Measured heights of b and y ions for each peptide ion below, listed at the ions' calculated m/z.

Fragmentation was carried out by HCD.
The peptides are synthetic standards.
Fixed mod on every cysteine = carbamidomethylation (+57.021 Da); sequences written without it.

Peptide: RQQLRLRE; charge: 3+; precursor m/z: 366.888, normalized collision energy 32
148.060 13 y1
207.116 8 b3(2+)
285.167 85 b2
287.177 6 y4(2+)
304.162 33 y2
341.709 46 b5(2+)
343.719 12 y5(2+)
398.251 44 b6(2+)
407.748 38 y6(2+)
413.226 77 b3
417.246 100 y3
471.778 75 y7(2+)
526.310 27 b4

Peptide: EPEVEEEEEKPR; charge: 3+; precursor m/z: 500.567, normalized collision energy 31
175.119 7 y1
200.637 2 y3(2+)
227.103 4 b2
265.158 3 y4(2+)
272.172 52 y2
329.680 4 y5(2+)
394.201 20 y6(2+)
400.267 27 y3
458.722 37 y7(2+)
523.243 100 y8(2+)
529.309 31 y4
572.778 47 y9(2+)
637.299 29 y10(2+)
658.352 33 y5
685.825 2 y11(2+)
787.394 36 y6
916.437 26 y7
1045.480 18 y8
1144.548 1 y9

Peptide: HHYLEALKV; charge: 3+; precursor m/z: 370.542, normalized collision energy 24
118.086 17 y1
138.066 2 b2(2+)
215.655 4 y4(2+)
219.598 10 b3(2+)
246.181 43 y2
275.125 68 b2
276.140 18 b4(2+)
336.718 3 y6(2+)
340.661 32 b5(2+)
359.265 18 y3
376.180 15 b6(2+)
430.302 47 y4
438.188 100 b3
496.769 4 b8(2+)
551.273 27 b4
559.345 61 y5
672.429 6 y6
680.315 12 b5
751.352 22 b6
864.436 11 b7